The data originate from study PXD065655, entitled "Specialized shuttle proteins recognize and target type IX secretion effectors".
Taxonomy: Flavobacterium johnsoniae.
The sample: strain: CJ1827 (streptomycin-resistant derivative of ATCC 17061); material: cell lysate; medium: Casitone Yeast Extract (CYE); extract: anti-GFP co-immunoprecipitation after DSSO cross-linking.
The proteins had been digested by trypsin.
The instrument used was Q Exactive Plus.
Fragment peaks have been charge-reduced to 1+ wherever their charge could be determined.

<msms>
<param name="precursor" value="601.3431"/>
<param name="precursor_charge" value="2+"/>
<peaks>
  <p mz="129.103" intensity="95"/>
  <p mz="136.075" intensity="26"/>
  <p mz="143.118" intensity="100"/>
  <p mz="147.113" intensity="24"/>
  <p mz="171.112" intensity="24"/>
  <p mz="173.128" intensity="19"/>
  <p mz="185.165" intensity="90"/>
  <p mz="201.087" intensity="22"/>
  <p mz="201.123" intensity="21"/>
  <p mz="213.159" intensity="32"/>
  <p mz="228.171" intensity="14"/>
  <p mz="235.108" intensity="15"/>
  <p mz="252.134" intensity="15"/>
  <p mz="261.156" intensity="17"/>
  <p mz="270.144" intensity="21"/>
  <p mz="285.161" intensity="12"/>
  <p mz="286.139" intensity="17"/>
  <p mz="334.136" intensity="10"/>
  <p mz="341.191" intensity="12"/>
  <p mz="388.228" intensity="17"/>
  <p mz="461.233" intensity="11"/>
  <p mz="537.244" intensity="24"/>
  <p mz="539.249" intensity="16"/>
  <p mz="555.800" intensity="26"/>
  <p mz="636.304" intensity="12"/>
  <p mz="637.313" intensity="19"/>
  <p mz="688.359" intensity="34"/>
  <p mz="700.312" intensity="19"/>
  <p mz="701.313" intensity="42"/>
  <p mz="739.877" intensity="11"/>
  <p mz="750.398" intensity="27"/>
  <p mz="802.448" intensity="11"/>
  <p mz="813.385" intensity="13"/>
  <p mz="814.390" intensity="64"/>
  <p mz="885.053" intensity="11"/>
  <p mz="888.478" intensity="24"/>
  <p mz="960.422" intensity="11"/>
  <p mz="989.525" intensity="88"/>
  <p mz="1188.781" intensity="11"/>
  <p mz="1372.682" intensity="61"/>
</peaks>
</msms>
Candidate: LVTSIINAENK 0.99
Monoisotopic mass: 1200.6714 Da | Error: +0.2 ppm | Protein's organism: Flavobacterium johnsoniae
Fragment ions:
y1-H2O 129.103
y1 147.113
a2 185.165
b2 213.159
y2 261.156
y4 461.233
y6 688.359
y8 888.478
y9 989.525